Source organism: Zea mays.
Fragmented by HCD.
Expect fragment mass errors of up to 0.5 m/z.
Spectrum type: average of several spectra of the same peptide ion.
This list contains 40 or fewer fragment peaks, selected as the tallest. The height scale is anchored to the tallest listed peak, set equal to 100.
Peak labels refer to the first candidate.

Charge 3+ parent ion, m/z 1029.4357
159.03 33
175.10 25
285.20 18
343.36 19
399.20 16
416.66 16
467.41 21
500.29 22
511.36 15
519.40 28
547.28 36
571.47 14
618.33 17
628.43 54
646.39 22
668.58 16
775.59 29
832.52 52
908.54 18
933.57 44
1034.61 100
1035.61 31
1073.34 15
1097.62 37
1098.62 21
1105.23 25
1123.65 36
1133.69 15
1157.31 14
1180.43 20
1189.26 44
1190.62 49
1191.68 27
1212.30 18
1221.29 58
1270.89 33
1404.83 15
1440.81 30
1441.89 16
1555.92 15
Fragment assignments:
y1 +R	175.10
y3 +SH	399.20
y4 +T	500.29
y5 +A	571.47
y6 +G	628.43
y7 +F	775.59
y8 +G	832.52
y8^2	416.66
y9 +T	933.57
y9^2	467.41
y10 +T	1034.61
y11 +V	1133.69
y12 +G	1190.62
y14 +SY	1440.81
y15 +D	1555.92
y21^2	1105.23
y23^2 +MT	1221.29
y24^2 +V	1270.89
b5	547.28
b6 +V	646.39
y23-H2O^2	1212.30
a6	618.33
y15^3 or a5	519.40
y10 M+1	1035.61
y12 M+1	1191.68
y14 M+1	1441.89
Peptide call: ASSDWVMTSM(ox)M(ox)NGTDSYGVTTGFGATSHR (70%); or ASSDWVM(ox)TSM(ox)MNGTDSYGVTTGFGATSHR (15%); or ASSDWVM(ox)TSMM(ox)NGTDSYGVTTGFGATSHR (10%)
The peaks do not settle the modification site.